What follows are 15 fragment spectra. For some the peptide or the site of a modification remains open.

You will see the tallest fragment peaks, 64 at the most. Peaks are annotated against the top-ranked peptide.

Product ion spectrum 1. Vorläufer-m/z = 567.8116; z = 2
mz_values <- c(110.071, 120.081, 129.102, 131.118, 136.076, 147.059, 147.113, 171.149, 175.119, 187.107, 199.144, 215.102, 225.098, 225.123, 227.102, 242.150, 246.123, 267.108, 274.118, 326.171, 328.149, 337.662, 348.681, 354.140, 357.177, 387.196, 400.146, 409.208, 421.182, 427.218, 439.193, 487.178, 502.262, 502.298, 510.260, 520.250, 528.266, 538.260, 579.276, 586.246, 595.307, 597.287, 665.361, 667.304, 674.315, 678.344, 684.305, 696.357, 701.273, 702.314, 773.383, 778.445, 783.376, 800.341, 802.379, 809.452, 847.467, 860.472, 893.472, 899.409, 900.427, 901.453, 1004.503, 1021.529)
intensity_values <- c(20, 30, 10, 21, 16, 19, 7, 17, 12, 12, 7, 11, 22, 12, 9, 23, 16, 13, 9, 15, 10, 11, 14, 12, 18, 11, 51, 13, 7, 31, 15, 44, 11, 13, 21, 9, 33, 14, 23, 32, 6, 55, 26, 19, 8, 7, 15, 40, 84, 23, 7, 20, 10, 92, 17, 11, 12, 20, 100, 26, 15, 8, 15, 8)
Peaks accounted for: 136.08 (immonium Y), 175.12 (y1), 225.12 (b2-NH3), 242.15 (b2), 357.18 (b3), 502.26 (y8-H2O++), 502.30 (y4), 665.36 (y5), 778.45 (y6), 893.47 (y7), 1004.50 (y8-NH3), 1021.53 (y8)
Assignment: LQDLYS(fo)IVR
Est. probability: 85%
Matched intensity: 21%
Protein match: Collagen alpha-1(XVIII) chain (COL18A1, P39060)
Residues: 1625-1633
Precursor neutral mass: 1133.609 Da

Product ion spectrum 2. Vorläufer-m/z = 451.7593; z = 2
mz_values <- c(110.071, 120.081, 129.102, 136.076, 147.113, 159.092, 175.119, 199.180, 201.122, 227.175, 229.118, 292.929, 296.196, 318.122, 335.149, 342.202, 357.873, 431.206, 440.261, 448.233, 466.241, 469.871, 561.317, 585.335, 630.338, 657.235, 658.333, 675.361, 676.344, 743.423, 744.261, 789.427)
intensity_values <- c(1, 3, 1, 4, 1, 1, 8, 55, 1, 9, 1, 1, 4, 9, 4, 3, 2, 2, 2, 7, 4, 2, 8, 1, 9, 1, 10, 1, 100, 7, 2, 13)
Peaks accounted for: 175.12 (y1), 199.18 (a2), 201.12 (internal IS(fo)-CO), 227.18 (b2), 229.12 (internal IS(fo)), 318.12 (y2-NH3), 335.15 (y2), 342.20 (b3), 431.21 (y3-NH3), 448.23 (y3), 561.32 (y4), 658.33 (y5-H2O), 676.34 (y5), 789.43 (y6)
Assignment: LIS(fo)LIC(cam)R
Est. probability: 90%
Matched intensity: 83%
Protein match: Podocalyxin (PODXL, O00592)
Residues: 376-382
Precursor neutral mass: 901.504 Da

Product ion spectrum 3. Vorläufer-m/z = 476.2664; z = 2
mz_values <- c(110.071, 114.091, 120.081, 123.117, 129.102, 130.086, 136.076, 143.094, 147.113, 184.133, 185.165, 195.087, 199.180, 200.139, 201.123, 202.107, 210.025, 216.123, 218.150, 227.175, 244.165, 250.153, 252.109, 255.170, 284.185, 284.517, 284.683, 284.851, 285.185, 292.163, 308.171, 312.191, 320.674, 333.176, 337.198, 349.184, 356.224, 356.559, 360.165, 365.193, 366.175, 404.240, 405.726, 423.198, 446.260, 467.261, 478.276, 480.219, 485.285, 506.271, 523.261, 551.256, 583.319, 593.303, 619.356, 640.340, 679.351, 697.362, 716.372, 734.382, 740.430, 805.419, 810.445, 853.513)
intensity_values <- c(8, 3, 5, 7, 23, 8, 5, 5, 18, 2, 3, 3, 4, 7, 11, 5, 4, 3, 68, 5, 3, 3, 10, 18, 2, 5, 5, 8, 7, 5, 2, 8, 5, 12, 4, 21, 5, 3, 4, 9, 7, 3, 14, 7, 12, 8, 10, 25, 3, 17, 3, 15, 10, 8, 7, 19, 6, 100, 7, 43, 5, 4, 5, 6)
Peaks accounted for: 110.07 (immonium H), 114.09 (a1), 129.10 (y1-H2O), 130.09 (y1-NH3), 147.11 (y1), 195.09 (internal GH), 200.14 (y2-H2O), 201.12 (y2-NH3), 218.15 (y2), 227.18 (a2), 252.11 (internal GGH), 255.17 (b2), 292.16 (y5++), 308.17 (internal GHL), 312.19 (b3), 320.67 (y6++), 333.18 (y3), 349.18 (y7++), 365.19 (internal LGGH), 366.18 (internal HLD), 405.73 (y8++), 423.20 (internal GHLD), 446.26 (y4), 467.26 (p-H2O++), 478.28 (a5), 506.27 (b5), 583.32 (y5), 619.36 (b6), 640.34 (y6), 679.35 (y7-H2O), 697.36 (y7), 716.37 (b7-H2O), 734.38 (b7), 805.42 (b8), 810.45 (y8)
Assignment: (fo)-ILGGHLDAK
Est. probability: 85%
Matched intensity: 76%
Precursor neutral mass: 950.518 Da

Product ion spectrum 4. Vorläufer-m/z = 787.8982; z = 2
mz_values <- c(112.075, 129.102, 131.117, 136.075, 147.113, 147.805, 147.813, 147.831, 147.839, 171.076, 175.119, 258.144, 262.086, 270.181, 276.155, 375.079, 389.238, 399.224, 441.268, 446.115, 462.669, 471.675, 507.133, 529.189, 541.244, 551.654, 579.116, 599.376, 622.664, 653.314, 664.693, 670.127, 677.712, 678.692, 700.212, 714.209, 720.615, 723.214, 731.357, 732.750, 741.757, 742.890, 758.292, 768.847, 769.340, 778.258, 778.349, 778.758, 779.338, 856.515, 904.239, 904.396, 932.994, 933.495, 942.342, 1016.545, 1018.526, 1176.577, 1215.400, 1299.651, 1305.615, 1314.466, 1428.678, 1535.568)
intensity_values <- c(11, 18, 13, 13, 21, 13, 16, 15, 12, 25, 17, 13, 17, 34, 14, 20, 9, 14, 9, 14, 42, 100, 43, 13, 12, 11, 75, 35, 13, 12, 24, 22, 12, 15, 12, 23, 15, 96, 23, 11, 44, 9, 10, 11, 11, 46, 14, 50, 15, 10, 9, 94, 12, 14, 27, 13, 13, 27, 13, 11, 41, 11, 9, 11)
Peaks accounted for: 129.10 (y1-H2O), 147.11 (y1), 258.14 (y2-H2O), 270.18 (b2), 276.16 (y2), 389.24 (y3), 399.22 (b3), 541.24 (b4-H2O), 599.38 (y5), 653.31 (y10++), 731.36 (y11++), 856.52 (y7), 1016.55 (y8), 1176.58 (y9), 1299.65 (b10), 1305.62 (y10), 1428.68 (b11)
Assignment: LK(fo)EC(cam)C(cam)EKPLLEK
Est. probability: 85%
Matched intensity: 22%
Protein match: Albumin (ALB, P02768)
Residues: 299-310
Precursor neutral mass: 1573.782 Da

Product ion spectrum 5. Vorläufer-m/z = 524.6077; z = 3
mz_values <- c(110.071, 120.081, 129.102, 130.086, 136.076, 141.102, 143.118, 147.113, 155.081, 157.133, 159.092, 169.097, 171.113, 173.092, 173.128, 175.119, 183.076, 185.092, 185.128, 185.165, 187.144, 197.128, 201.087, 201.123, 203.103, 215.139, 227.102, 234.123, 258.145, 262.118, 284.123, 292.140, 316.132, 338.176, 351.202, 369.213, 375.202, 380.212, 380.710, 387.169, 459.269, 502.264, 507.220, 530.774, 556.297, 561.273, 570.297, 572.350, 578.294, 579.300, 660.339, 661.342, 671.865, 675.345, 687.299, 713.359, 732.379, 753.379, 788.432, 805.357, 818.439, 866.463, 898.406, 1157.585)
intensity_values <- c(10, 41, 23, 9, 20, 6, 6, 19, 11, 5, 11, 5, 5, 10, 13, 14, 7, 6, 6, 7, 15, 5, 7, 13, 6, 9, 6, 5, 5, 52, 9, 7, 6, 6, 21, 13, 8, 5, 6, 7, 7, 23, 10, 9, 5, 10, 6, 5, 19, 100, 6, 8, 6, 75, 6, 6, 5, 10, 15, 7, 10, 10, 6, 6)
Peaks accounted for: 110.07 (immonium H), 129.10 (y1-H2O), 130.09 (y1-NH3), 136.08 (immonium Y), 147.11 (y1), 173.09 (a2), 183.08 (b2-H2O), 201.09 (b2), 284.12 (b3-H2O), 292.14 (internal PGH), 369.21 (internal TIPG), 502.26 (y8++), 530.77 (y9++), 570.30 (y10-H2O++), 579.30 (y10++), 713.36 (b13++), 753.38 (y6), 866.46 (y7), 1157.59 (y10)
Assignment: EATIPGHLNS(fo)YTIK
Est. probability: 55%
Other candidates: EATIPGHLNSYT(fo)IK (prob. 30%)
Protein match: Fibronectin (FN1, P02751)
Residues: 656-669
Precursor neutral mass: 1570.801 Da

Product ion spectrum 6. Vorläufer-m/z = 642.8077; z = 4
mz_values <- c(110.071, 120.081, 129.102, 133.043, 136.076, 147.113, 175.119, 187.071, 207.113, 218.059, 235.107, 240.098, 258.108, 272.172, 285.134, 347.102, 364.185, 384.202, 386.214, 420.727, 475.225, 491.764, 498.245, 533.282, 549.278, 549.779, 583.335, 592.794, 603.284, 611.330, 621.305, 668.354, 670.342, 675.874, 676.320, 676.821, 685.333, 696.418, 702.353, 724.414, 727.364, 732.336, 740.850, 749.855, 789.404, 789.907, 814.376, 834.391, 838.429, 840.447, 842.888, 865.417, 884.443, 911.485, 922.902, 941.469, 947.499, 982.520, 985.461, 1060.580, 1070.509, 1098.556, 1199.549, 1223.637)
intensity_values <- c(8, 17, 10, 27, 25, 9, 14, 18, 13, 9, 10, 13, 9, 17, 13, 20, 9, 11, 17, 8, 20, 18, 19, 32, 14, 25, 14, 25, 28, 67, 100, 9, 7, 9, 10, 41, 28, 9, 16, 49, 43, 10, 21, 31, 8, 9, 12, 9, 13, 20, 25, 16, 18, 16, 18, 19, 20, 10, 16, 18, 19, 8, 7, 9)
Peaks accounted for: 110.07 (immonium H), 120.08 (immonium F), 133.04 (immonium C(cam)), 175.12 (y1), 187.07 (internal GE), 218.06 (internal C(cam)G), 240.10 (internal EQ-H2O), 258.11 (internal EQ), 272.17 (y2), 285.13 (b2), 347.10 (internal C(cam)GE), 364.19 (y5++), 384.20 (b3), 386.21 (y3), 420.73 (y6++), 491.76 (y8++), 498.25 (b4), 533.28 (y4), 549.28 (y9++), 583.34 (a5), 592.79 (y10++), 611.33 (b5), 621.31 (y11++), 676.82 (y12-NH3++), 685.33 (y12++), 696.42 (a6), 724.41 (b6), 727.36 (y5), 740.85 (y13-H2O++), 749.86 (y13++), 814.38 (y14++), 840.45 (y6), 842.89 (y15++), 884.44 (b7), 911.49 (y7), 922.90 (y16++), 941.47 (b8), 982.52 (y8), 1070.51 (b9), 1199.55 (b10)
Assignment: FHVNLLC(cam)GEEQGSDAALH(cam)FNPR
Est. probability: 90%
Matched intensity: 73%
Protein match: Galectin-7 (LGALS7, P47929)
Residues: 33-54
Precursor neutral mass: 2567.202 Da

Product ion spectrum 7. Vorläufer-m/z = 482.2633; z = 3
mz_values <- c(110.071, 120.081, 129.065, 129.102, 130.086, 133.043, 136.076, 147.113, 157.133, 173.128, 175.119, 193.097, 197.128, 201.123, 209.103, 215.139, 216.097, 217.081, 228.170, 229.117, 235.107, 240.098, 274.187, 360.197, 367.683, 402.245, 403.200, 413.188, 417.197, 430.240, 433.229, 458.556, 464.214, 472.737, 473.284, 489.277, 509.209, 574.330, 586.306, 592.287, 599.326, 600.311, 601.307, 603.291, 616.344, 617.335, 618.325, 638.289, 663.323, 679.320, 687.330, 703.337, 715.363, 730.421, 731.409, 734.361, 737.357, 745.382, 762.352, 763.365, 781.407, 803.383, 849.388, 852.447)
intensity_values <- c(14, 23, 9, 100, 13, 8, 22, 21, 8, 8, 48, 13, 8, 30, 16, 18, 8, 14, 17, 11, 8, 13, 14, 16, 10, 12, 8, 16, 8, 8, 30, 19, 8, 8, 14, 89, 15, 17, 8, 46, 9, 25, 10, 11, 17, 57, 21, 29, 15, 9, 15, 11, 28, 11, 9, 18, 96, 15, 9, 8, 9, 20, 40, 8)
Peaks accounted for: 175.12 (y1), 274.19 (y2), 402.25 (y3), 430.24 (y7++), 489.28 (y4), 586.31 (b10++), 599.33 (y5-H2O), 600.31 (y5-NH3), 617.34 (y5), 715.36 (b6), 730.42 (y6)
Assignment: LKQQ(deam)SELQSQVR
Est. probability: 50%
Other candidates: LKQ(deam)QSELQSQVR (prob. 45%)
Protein match: LIM and SH3 domain protein 1 (LASP1, Q14847)
Residues: 74-85
Precursor neutral mass: 1443.768 Da

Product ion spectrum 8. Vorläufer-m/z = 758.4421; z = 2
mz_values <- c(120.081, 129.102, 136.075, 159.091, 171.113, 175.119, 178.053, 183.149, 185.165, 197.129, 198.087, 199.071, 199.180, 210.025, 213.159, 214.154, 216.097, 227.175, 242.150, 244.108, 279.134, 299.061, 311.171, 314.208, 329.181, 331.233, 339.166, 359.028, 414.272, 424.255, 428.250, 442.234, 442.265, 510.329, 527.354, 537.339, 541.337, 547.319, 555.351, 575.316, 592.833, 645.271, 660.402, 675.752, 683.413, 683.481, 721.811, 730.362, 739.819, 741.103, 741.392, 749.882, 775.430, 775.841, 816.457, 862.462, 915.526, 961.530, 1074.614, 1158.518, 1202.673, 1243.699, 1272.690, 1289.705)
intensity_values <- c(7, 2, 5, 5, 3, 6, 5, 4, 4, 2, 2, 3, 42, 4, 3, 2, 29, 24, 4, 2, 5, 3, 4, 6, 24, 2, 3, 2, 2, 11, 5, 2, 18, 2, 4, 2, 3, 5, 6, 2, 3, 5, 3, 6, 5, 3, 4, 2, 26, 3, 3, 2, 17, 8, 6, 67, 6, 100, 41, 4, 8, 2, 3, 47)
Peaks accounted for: 175.12 (y1), 185.17 (internal IV-CO), 198.09 (internal SQ-H2O), 199.18 (a2), 213.16 (internal IV), 214.15 (internal QI-CO), 216.10 (internal SQ), 227.18 (b2), 242.15 (internal QI), 311.17 (internal ISQ-H2O), 314.21 (b3), 329.18 (internal ISQ), 414.27 (a4), 424.26 (b4-H2O), 428.25 (internal SQIV), 442.27 (b4), 527.35 (a5), 537.34 (b5-H2O), 547.32 (y5), 555.35 (b5), 592.83 (y11-H2O++), 660.40 (y6), 775.43 (y7), 862.46 (y8), 961.53 (y9), 1074.61 (y10), 1202.67 (y11), 1289.71 (y12)
Assignment: LISQIVSS(fo)ITASLR
Est. probability: 85%
Matched intensity: 76%
Precursor neutral mass: 1514.870 Da

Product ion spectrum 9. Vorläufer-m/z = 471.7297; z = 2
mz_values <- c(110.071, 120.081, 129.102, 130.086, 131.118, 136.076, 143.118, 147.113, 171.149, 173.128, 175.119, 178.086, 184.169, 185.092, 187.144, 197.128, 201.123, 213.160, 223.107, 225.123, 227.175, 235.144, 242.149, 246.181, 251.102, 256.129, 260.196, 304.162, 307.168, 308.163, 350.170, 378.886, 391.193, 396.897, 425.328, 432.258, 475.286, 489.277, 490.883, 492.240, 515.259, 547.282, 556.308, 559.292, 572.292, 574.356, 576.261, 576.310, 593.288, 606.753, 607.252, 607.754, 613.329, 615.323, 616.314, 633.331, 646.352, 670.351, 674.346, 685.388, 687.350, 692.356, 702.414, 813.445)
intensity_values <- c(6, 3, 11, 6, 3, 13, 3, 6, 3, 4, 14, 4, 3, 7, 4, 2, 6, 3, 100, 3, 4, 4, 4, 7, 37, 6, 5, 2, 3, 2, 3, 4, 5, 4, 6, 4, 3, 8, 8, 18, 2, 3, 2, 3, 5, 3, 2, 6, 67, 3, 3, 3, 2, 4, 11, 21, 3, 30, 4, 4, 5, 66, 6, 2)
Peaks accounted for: 136.08 (immonium Y), 173.13 (internal VT-CO), 175.12 (y1), 201.12 (internal VT), 223.11 (a2), 251.10 (b2), 304.16 (y2), 350.17 (b3), 391.19 (y3), 492.24 (y4), 576.26 (y5-NH3), 593.29 (y5), 674.35 (y6-H2O), 692.36 (y6)
Assignment: SYVTTST(fo)R
Est. probability: 75%
Other candidates: SYVTTS(fo)TR (prob. 15%)
Protein match: Vimentin (VIM, P08670)
Residues: 29-36
Precursor neutral mass: 941.445 Da

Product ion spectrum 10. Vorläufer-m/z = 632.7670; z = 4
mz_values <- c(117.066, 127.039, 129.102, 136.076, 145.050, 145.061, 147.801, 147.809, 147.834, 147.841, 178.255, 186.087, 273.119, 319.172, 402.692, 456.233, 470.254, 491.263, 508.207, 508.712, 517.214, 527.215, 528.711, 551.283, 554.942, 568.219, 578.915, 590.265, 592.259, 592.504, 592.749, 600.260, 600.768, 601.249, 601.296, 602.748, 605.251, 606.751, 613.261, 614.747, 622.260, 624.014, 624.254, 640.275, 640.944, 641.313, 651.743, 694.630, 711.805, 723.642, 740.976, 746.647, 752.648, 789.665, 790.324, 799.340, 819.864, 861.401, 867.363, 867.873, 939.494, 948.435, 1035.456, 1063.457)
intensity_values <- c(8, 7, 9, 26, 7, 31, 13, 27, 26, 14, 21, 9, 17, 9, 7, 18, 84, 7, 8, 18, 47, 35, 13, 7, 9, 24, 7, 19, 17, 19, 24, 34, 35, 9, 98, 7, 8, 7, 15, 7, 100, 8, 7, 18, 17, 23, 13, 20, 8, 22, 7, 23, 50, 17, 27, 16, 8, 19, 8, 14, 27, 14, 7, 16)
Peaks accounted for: 117.07 (a2), 136.08 (immonium Y), 145.06 (b2), 273.12 (b3), 319.17 (y3), 402.69 (y7++), 456.23 (y4), 640.28 (y19+++), 641.31 (y6), 694.63 (y20+++), 711.81 (y14++), 723.64 (y21+++), 752.65 (y22+++), 790.32 (y16-NH3++), 861.40 (y8), 867.36 (y17++), 948.44 (y9), 1063.46 (y10)
Assignment: SGQSSYGQHSSGSSQS(fo)SGYGQHGSR
Est. probability: 45%
Other candidates: SGQSSYGQHSSGS(fo)SQSSGYGQHGSR (prob. 20%); SGQSSYGQHSSGSS(fo)QSSGYGQHGSR (prob. 20%)
Precursor neutral mass: 2527.039 Da

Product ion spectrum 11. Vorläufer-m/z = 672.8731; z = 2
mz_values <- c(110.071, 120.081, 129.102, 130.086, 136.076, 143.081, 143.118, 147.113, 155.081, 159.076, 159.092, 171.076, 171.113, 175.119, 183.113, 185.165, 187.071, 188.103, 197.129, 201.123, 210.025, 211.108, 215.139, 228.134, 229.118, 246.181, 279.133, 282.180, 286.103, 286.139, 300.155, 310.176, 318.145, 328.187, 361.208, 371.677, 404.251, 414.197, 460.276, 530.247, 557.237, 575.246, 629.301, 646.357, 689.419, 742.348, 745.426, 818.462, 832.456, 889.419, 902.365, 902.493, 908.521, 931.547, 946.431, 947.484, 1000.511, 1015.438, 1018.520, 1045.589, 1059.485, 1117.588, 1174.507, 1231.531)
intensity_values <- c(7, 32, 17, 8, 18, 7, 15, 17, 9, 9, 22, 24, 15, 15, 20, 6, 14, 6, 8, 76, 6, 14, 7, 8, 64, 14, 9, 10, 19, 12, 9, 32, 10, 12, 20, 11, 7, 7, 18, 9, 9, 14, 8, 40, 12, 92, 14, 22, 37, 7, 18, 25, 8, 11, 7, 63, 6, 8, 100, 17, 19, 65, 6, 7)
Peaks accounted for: 129.10 (y1-H2O), 130.09 (y1-NH3), 147.11 (y1), 159.08 (a2), 187.07 (b2), 300.16 (b3), 404.25 (y3), 414.20 (b4), 689.42 (y6), 818.46 (y7), 931.55 (y8), 1045.59 (y9)
Assignment: DALNIETAIK(fo)TK
Est. probability: 30%
Other candidates: DALNIETAIKT(fo)K (prob. 5%)
Precursor neutral mass: 1343.732 Da

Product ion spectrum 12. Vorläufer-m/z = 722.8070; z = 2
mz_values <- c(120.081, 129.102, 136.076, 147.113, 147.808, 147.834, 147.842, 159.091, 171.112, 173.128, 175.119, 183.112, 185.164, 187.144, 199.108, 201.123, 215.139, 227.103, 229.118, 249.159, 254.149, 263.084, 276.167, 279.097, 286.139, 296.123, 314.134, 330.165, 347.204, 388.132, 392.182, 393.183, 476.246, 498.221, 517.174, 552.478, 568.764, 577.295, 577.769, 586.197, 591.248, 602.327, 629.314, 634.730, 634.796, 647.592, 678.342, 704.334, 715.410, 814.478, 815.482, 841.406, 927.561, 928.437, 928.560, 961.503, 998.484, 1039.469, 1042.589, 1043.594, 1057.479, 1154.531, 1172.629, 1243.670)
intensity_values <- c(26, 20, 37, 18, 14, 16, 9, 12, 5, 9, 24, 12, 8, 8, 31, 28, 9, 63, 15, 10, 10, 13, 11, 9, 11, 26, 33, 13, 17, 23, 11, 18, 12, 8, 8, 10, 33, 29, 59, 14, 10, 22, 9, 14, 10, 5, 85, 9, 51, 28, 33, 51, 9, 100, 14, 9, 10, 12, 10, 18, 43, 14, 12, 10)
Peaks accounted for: 120.08 (immonium F), 136.08 (immonium Y), 175.12 (y1), 199.11 (internal PE-CO), 227.10 (internal PE), 263.08 (a2), 276.17 (y2), 296.12 (internal PES-H2O), 314.13 (internal PES), 347.20 (y3), 388.13 (b3), 476.25 (y4), 517.17 (b4), 568.76 (y10-H2O++), 577.30 (y5), 577.77 (y10++), 586.20 (b5-H2O), 678.34 (y6), 841.41 (y7), 928.44 (y8), 1039.47 (y9-H2O), 1057.48 (y9), 1154.53 (y10)
Assignment: C(pyrocam)FPESYTTEATR
Est. probability: 75%
Precursor neutral mass: 1443.599 Da

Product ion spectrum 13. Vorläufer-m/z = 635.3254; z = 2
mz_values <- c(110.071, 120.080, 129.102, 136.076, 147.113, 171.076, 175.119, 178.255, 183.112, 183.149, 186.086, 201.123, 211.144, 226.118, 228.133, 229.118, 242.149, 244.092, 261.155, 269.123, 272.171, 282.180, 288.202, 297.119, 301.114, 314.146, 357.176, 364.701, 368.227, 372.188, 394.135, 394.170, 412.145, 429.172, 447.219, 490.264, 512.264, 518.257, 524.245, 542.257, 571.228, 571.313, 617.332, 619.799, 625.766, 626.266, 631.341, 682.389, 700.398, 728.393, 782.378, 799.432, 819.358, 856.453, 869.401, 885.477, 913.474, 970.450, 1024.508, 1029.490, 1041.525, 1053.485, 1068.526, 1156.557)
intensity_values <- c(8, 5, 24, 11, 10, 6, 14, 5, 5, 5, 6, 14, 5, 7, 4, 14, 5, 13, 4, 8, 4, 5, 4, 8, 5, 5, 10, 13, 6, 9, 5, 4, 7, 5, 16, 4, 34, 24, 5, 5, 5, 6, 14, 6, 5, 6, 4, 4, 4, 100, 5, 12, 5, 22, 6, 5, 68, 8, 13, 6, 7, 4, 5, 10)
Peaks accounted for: 129.10 (y1-H2O), 147.11 (y1), 183.15 (internal PL-CO), 186.09 (internal QG), 201.12 (a2), 211.14 (internal PL), 226.12 (internal GAP), 229.12 (b2), 242.15 (internal LAG), 244.09 (internal DQ), 261.16 (y2), 282.18 (internal APL), 301.11 (internal DQG), 314.15 (internal QGGA), 357.18 (b3), 364.70 (y7++), 372.19 (y3-H2O), 447.22 (y4), 512.26 (y11-H2O++), 518.26 (y5), 524.25 (b6-H2O), 542.26 (b6), 631.34 (y6), 728.39 (y7), 799.43 (y8), 856.45 (y9), 913.47 (y10), 1024.51 (y11-NH3), 1041.53 (y11), 1156.56 (y12)
Assignment: LDQGGAPLAGT(fo)NK
Est. probability: 90%
Matched intensity: 69%
Protein match: Fructose-bisphosphate aldolase B (ALDOB, P05062)
Residues: 109-121
Precursor neutral mass: 1268.636 Da

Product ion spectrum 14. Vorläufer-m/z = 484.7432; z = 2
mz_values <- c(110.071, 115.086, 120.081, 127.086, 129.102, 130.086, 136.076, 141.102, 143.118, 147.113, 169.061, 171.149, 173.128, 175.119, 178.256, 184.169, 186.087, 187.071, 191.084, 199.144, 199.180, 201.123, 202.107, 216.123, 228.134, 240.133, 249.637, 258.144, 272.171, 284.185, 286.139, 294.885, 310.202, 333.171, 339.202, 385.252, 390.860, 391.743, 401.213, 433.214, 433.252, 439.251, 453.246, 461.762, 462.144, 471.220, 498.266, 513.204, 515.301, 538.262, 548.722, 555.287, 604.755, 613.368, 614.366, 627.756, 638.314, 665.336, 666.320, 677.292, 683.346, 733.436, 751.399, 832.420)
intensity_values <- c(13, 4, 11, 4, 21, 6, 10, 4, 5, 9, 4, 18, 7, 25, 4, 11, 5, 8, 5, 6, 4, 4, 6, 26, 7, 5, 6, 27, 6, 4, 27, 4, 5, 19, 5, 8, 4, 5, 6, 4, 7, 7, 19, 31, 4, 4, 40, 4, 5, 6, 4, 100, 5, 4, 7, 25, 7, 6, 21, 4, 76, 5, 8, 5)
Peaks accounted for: 169.06 (b2-H2O), 175.12 (y1), 186.09 (internal QG), 187.07 (b2), 228.13 (internal VQ), 249.64 (y4++), 258.14 (a3), 286.14 (b3), 333.17 (y6-H2O++), 401.21 (y3), 471.22 (b5), 498.27 (y4), 538.26 (y5-NH3), 555.29 (y5), 666.32 (y6-NH3), 683.35 (y6)
Assignment: (fo)-SAVQGPPER
Est. probability: 70%
Other candidates: S(fo)AVQGPPER (prob. 20%)
Precursor neutral mass: 967.472 Da

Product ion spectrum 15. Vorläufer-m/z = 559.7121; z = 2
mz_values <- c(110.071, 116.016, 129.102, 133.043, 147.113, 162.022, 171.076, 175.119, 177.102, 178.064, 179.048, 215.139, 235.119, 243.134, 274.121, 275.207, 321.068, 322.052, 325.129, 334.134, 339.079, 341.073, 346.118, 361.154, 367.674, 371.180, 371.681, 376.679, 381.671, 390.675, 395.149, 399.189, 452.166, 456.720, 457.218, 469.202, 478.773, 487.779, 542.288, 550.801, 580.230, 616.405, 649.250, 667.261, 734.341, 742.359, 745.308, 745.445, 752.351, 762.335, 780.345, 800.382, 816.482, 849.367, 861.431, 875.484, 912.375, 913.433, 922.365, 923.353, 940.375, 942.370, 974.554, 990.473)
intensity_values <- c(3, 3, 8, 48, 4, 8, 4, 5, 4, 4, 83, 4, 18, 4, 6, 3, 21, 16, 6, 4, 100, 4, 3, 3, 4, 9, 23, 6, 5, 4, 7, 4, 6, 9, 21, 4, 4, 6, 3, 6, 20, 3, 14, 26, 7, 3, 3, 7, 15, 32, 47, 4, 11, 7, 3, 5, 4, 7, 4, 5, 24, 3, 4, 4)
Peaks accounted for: 110.07 (immonium H), 133.04 (immonium C(cam)), 179.05 (y1), 235.12 (b2), 274.12 (internal LC(cam)), 321.07 (y2-H2O), 325.13 (b6-H2O++), 334.13 (b6++), 339.08 (y2), 346.12 (internal C(cam)GQ), 361.15 (internal SLC(cam)), 381.67 (b7-H2O++), 390.68 (b7++), 395.15 (b3), 452.17 (b4), 580.23 (b5), 649.25 (b6-H2O), 667.26 (b6), 752.35 (a7), 762.34 (b7-H2O), 780.35 (b7), 912.38 (a8), 922.37 (b8-H2O), 923.35 (b8-NH3), 940.38 (b8)
Assignment: PHC(cam)GQSLC(cam)C(cam)
Est. probability: 99%
Matched intensity: 68%
Protein match: Keratin-associated protein 4-4 (KRTAP4-4, Q9BYR3)
Residues: 158-166
Precursor neutral mass: 1117.410 Da

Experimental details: The origin of the sample is Homo sapiens. The protein sample was treated with trypsin for digestion. The instrument in this experiment was Orbitrap Fusion Lumos.